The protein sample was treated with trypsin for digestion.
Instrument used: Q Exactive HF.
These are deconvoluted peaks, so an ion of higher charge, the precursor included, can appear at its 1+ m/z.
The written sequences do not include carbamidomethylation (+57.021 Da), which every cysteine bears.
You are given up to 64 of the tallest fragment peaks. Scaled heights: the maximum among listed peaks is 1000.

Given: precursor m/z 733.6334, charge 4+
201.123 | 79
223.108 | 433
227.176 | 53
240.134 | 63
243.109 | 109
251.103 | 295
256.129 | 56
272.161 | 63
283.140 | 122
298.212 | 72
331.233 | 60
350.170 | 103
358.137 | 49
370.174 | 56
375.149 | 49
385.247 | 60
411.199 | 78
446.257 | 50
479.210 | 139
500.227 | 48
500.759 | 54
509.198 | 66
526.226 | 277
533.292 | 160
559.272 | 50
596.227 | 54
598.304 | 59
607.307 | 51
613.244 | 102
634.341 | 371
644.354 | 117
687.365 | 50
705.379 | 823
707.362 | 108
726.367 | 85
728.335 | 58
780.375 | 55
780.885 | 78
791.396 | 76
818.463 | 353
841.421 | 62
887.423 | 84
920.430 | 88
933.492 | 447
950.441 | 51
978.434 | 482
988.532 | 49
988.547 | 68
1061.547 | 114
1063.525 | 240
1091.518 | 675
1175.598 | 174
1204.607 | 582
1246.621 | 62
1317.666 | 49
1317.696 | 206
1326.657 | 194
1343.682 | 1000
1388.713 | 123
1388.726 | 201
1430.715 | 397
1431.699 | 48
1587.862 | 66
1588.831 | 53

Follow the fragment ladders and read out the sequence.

The precursor, m/z 733.6334 with charge state 4+, has neutral mass 2930.504 Da.

The y series is read from the C-terminus and starts from water plus a proton (19.018):
y 331.233: +312.215 = a gap consistent with R + R
y 446.257: +115.024 = D
y 533.292: +87.035 = S
y 634.341: +101.049 = T
y 705.379: +71.038 = A
y 818.463: +113.084 = L/I
y 933.492: +115.029 = D
y 1061.547: +128.055 = Q
y 1175.598: +114.051 = N
y 1246.621: +71.023 = A
y 1343.682: +97.061 = P
y 1430.715: +87.033 = S
Delta (MH+ - last y): 1500.80 = a gap that this step does not resolve

b series, read from the N-terminus, beginning at a proton (1.007):
b2 251.103: +250.096 = perhaps S + Y (order unknown)
b3 350.170: +99.067 = V
b4 479.210: +129.040 = E
b5 607.307: +128.097 = K
b 978.434: +371.127 = a gap that this step does not resolve
b 1091.518: +113.084 = L/I
b 1204.607: +113.089 = L/I
b 1317.696: +113.089 = L/I
b 1388.726: +71.030 = A
b 1588.831: +200.105 = perhaps L/I + S, or T + V (order unknown)

Joining the ladders at b 1388.726 and y 1430.715: 113.08 = L/I

These singly charged ions give only part of the sequence: [250.096 Da]VEK[371.127 Da]LLLALSPANQDLATSD[312.215 Da]. Read L as L or I.

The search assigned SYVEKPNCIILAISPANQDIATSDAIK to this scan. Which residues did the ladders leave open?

250.096 = SY (calculated 250.095)
371.127 = PNC(cam) (calculated 371.126)
312.215 = AIK (calculated 312.216)
Calculated mass 2930.506 Da; observed 2930.504 Da.

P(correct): 0.98
Explained peaks: 331.233 is y3, 446.257 is y4, 533.292 is y5, 634.341 is y6, 705.379 is y7, 818.463 is y8, 933.492 is y9, 1061.547 is y10, 1175.598 is y11, 1246.621 is y12, 1343.682 is y13, 1430.715 is y14, 251.103 is b2, 350.170 is b3, 479.210 is b4, 607.307 is b5, 978.434 is b8, 1091.518 is b9, 1204.607 is b10, 1317.696 is b11, 1388.726 is b12, 1588.831 is b14, 687.365 is y7-H2O, 1326.657 is y13-NH3, 223.108 is a2, 950.441 is a8, 1063.525 is a9, 201.123 is IS internal, 227.176 is II internal, 243.109 is NQ internal, 256.129 is SPA internal, 272.161 is AIS internal, 283.140 is PAN internal, 298.212 is ILA internal, 358.137 is NQD internal, 370.174 is SPAN internal, 375.149 is ATSD internal, 385.247 is LAIS internal, 411.199 is PANQ internal, 500.227 is KPNC internal, 526.226 is PANQD internal, 598.304 is PNCII internal